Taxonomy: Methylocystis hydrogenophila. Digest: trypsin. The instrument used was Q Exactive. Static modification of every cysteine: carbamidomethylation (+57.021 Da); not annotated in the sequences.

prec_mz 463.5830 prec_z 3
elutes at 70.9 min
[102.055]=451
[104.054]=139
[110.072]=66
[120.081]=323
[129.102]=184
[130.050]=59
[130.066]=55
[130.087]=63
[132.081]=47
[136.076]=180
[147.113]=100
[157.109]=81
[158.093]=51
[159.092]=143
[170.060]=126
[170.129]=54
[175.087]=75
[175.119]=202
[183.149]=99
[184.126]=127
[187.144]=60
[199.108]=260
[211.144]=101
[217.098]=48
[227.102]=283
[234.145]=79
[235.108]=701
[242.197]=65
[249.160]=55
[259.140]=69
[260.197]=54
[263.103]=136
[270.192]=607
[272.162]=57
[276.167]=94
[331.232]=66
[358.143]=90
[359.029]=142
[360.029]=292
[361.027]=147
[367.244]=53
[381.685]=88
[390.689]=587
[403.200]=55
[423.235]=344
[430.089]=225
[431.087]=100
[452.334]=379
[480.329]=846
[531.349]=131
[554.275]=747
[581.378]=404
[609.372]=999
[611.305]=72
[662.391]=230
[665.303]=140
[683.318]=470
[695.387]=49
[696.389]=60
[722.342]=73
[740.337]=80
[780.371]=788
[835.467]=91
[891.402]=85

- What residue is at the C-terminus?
  Arginine, written R.

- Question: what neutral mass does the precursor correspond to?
  1387.727 Da, calculated as (m/z − 1.00728) × 3.

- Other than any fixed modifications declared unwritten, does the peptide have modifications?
  No modification to report.

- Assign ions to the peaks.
  y_1 at 175.12; y_2 at 276.17; y_3 at 423.24; y_4 at 554.28; y_5 at 683.32; y_6 at 780.37; y_6 2+ at 390.69; b_2 at 270.19; b_3 at 367.24; b_3 2+ at 184.13; b_4 at 480.33; b_5 at 609.37; b_7 at 835.47; y_1-H2O at 157.11; y_1-NH3 at 158.09; y_2-NH3 at 259.14; y_5-H2O at 665.30; y_6-H2O 2+ at 381.69; y_7-H2O at 891.40; a_2 at 242.20; a_4 at 452.33; a_5 at 581.38; internal-LP-CO at 183.15; internal-EP-CO at 199.11; internal-LP at 211.14; internal-EP at 227.10; internal-PEM at 358.14; imm. E at 102.06; imm. M at 104.05; imm. F at 120.08

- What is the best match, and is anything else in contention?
  RLPLEPEMFTR 0.99

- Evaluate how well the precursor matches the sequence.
  The m/z calculates to 463.5833, so the error is -0.7 ppm.

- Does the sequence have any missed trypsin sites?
  It contains 1, located after R1.